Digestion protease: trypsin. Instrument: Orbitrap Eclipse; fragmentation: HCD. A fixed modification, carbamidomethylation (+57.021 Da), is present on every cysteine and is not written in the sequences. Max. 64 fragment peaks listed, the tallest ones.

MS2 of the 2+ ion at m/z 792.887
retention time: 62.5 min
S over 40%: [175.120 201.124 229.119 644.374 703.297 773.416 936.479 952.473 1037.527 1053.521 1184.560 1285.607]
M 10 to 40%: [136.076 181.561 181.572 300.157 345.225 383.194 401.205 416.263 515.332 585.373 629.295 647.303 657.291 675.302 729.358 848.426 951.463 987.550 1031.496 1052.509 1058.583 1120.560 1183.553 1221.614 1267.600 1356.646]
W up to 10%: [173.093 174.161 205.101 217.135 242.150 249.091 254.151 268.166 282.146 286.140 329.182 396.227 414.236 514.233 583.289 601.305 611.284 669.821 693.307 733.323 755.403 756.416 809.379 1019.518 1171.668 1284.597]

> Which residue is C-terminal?
Arginine, written R.

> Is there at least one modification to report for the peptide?
Yes (oxidation on M5 and acetylation on K12).

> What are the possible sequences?
DLATM[Oxidation]TYEEVAK[Acetyl]R (confidence 99%)

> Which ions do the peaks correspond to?
136.076: imm Y, 173.093: int AT, 175.120: y(1), 201.124: a(2), 229.119: b(2), 242.150: int AK[Acetyl], 249.091: int TM[Oxidation], 282.146: b(3)-H2O, 300.157: b(3), 345.225: y(2), 383.194: b(4)-H2O, 401.205: b(4), 416.263: y(3), 515.332: y(4), 644.374: y(5), 669.821: y(11)-H2O^2, 755.403: y(6)-H2O, 773.416: y(6), 936.479: y(7), 1019.518: y(8)-H2O, 1037.527: y(8), 1120.560: y(9)-CH4SO, 1184.560: y(9), 1221.614: y(10)-CH4SO, 1267.600: y(10)-H2O, 1285.607: y(10), 1356.646: y(11)

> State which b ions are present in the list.
b2, b3 and b4.